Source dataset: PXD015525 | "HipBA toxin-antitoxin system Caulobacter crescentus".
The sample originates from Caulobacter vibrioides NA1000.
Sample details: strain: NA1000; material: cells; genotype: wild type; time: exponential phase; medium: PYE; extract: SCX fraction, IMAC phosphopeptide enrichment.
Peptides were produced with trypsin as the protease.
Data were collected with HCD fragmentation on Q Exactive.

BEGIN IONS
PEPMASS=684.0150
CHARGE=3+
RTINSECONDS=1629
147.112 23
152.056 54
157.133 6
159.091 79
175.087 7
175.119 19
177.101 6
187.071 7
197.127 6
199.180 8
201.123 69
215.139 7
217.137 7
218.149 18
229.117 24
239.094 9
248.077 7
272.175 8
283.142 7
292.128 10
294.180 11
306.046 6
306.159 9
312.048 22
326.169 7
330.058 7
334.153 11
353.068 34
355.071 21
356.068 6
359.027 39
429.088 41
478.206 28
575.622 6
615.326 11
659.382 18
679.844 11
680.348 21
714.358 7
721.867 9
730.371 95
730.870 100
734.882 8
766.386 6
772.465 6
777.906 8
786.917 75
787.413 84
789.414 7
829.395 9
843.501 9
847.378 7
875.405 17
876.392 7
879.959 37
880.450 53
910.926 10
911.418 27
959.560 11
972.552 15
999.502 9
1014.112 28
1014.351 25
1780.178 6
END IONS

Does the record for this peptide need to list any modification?
Nope.

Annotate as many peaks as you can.
ion	m/z
y1 +K	147.112
y2 +A	218.149
y6	659.382
y7 +I	772.465
y8 +A	843.501
y9 +E	972.552
y11(2+) +EQ	615.326
y12(2+) +E	679.844
y13(2+) +T	730.371
y14(2+) +L	786.917
y15(2+) +W	879.959
b3 +SGF	292.128
b4 +W	478.206
y2-17	201.123
y14-18(2+)	777.906
immonium W	159.091
y13(2+) isotope	730.870
y14(2+) isotope	787.413

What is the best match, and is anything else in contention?
1. SGFWLTEEQEAIREGVAK (confidence 99%)

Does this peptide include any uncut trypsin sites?
Number missed: 1, directly after R13.

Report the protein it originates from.
Acyl-CoA dehydrogenase (CCNA_02413, A0A0H3CC12), residues 2 to 19.